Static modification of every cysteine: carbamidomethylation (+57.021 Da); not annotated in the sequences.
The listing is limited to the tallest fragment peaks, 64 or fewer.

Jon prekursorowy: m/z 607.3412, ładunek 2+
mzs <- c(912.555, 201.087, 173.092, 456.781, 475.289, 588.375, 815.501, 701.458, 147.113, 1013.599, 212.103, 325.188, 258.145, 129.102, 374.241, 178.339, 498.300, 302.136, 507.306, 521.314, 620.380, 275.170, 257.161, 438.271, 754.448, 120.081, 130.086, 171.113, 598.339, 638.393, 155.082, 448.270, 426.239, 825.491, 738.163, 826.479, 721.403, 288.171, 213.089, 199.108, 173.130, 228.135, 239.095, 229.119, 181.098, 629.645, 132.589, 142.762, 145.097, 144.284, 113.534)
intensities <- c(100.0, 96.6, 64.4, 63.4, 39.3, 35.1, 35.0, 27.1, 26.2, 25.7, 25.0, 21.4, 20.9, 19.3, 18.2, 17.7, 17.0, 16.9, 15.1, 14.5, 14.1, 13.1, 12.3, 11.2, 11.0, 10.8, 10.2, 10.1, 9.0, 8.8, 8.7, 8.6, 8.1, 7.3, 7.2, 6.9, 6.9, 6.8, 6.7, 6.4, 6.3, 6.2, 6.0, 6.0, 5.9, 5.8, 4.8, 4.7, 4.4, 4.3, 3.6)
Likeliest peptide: AETPNLLTVQK (prob. 0.99)
Modifications: none; Mass error: -2.9 ppm; Intensity explained: 82%; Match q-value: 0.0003; Measured neutral mass: 1212.668 Da; Stretches of unproven order: A1-E2
Ions assigned:
y8 912.555
b2 201.087
a2 173.092
y8++ 456.781
y4 475.289
y5 588.375
y7 815.501
y6 701.458
y1 147.113
y9 1013.599
internal PN 212.103
internal PNL 325.188
y2-NH3 258.145
y1-H2O 129.102
y3 374.241
y9-H2O++ 498.300
b3 302.136
y9++ 507.306
y2 275.170
y2-H2O 257.161
internal PNLL 438.271
y1-NH3 130.086
internal TP-CO 171.113
prec-H2O++ 598.339
internal PNLLTV 638.393
y8-NH3++ 448.270
internal TPNL 426.239
internal TP 199.108
internal NL 228.135
internal TP-H2O 181.098

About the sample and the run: The origin of the sample is Arabidopsis thaliana. Recorded for this sample: treatment: anti-FLAG immunoprecipitation. The digesting enzyme was trypsin. Fragmentation was carried out by HCD, with Orbitrap Fusion Lumos as the instrument.